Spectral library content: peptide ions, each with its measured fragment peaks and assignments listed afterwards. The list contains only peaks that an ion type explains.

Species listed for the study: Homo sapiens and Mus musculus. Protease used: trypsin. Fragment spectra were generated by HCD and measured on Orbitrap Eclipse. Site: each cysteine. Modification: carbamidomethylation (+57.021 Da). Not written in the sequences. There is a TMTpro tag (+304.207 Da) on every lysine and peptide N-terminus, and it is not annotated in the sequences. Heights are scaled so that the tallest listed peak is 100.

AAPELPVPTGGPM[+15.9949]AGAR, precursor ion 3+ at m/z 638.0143
[
1) 158.092,2 (y1-NH3)
2) 169.134,19 (int PV-CO)
3) 171.113,10 (int PT-CO)
4) 175.119,6 (y1)
5) 181.097,3 (int PT-H2O)
6) 197.129,4 (int PV)
7) 199.108,6 (int PT)
8) 227.103,6 (int PE)
9) 303.178,3 (y3)
10) 305.215,7 (intact tag)
11) 309.655,3 (y6²⁺)
12) 313.151,2 (int PTGG)
13) 348.257,7 (a1)
14) 374.215,6 (y4)
15) 376.252,34 (b1)
16) 419.294,4 (a2)
17) 433.728,2 (y10-CH4SO²⁺)
18) 447.289,68 (b2)
19) 465.727,6 (y10²⁺)
20) 554.305,6 (y6-CH4SO)
21) 611.327,5 (y13-H2O²⁺)
22) 618.303,2 (y6)
23) 645.390,16 (a4)
24) 668.348,22 (y8-CH4SO)
25) 673.384,100 (b4)
26) 675.324,3 (y7)
27) 732.346,13 (y8)
28) 758.473,13 (a5)
29) 769.395,20 (y9-CH4SO)
30) 786.468,57 (b5)
31) 833.394,12 (y9)
32) 866.448,85 (y10-CH4SO)
33) 930.446,20 (y10)
34) 965.516,4 (y11-CH4SO)
35) 982.589,3 (b7)
36) 1062.569,11 (y12-CH4SO)
]
How sure: 90%
Alternative assignments: AAPELPVPTGGP[+15.9949]MAGAR 5%

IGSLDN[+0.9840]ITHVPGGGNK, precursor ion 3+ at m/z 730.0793
[
1) 201.123,14 (int SL)
2) 209.140,13 (int HV-CO)
3) 211.119,18 (int TH-CO)
4) 237.134,7 (int HV)
5) 239.114,18 (int TH)
6) 305.214,54 (intact tag)
7) 390.304,18 (a1)
8) 417.244,11 (y6²⁺)
9) 418.299,62 (b1)
10) 451.320,76 (y1)
11) 475.320,14 (b2)
12) 544.341,10 (b3-H2O)
13) 562.352,31 (b3)
14) 565.364,8 (y2)
15) 628.846,9 (b9²⁺)
16) 675.436,26 (b4)
17) 679.407,11 (y4)
18) 736.428,21 (y5)
19) 790.463,64 (b5)
20) 816.456,7 (y6-NH3)
21) 833.480,100 (y6)
22) 905.491,75 (b6)
23) 1018.575,37 (b7)
24) 1101.613,39 (b8-H2O)
25) 1119.624,43 (b8)
]
How sure: 95%

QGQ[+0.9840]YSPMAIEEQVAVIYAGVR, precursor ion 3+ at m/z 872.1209
[
1) 136.076,28 (imm Y)
2) 158.092,6 (y1-NH3)
3) 171.113,7 (int VA)
4) 175.119,22 (y1)
5) 201.106,13 (int PM-CO)
6) 215.139,8 (int IE-CO)
7) 229.100,21 (int PM)
8) 240.098,8 (int EQ-H2O)
9) 243.134,10 (int IE)
10) 258.108,7 (int EQ)
11) 284.197,7 (int AVI)
12) 300.138,25 (int PMA)
13) 305.214,14 (intact tag)
14) 314.182,7 (y3-NH3)
15) 331.209,10 (y3)
16) 402.246,12 (y4)
17) 433.273,20 (b1)
18) 490.296,7 (b2)
19) 565.310,27 (y5)
20) 591.342,9 (a3)
21) 619.337,52 (b3)
22) 678.393,32 (y6)
23) 754.406,10 (a4)
24) 777.461,32 (y7)
25) 782.400,38 (b4)
26) 841.436,9 (a5)
27) 848.498,82 (y8)
28) 851.421,61 (b5-H2O)
29) 869.432,100 (b5)
30) 947.567,38 (y9)
31) 1058.605,8 (y10-NH3)
32) 1075.626,21 (y10)
33) 1097.525,26 (b7)
34) 1168.562,48 (b8)
35) 1204.667,26 (y11)
36) 1281.646,10 (b9)
37) 1333.709,29 (y12)
38) 1446.792,11 (y13)
]
How sure: 99%

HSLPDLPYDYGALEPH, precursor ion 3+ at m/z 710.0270
[
1) 136.076,28 (imm Y)
2) 156.077,63 (y1)
3) 185.092,16 (int PD-CO)
4) 213.087,76 (int PD)
5) 221.640,28 (b1²⁺)
6) 233.129,36 (int PY-CO)
7) 235.119,74 (y2-H2O)
8) 253.130,100 (y2)
9) 256.151,33 (b2-H2O²⁺)
10) 261.123,10 (int PY)
11) 265.157,40 (b2²⁺)
12) 280.166,12 (int SLP-H2O)
13) 292.129,10 (int YGA)
14) 298.176,11 (int SLP)
15) 305.215,28 (intact tag)
16) 312.693,19 (b3-H2O²⁺)
17) 321.699,19 (b3²⁺)
18) 326.171,29 (int LPD)
19) 336.119,12 (int DYG)
20) 364.162,22 (y3-H2O)
21) 376.151,57 (int PYD)
22) 407.157,12 (int DYGA)
23) 414.279,21 (a1)
24) 427.739,32 (b5²⁺)
25) 442.274,77 (b1)
26) 501.311,12 (a2)
27) 511.295,43 (b2-H2O)
28) 529.306,98 (b2)
29) 596.236,7 (int PYDYG)
30) 614.395,27 (a3)
31) 623.315,9 (y6)
32) 624.379,28 (b3-H2O)
33) 642.390,75 (b3)
34) 667.273,12 (int PYDYGA)
35) 786.378,7 (y7)
36) 854.469,44 (b5)
37) 967.553,12 (b6)
38) 1161.520,7 (y10)
]
How sure: 99%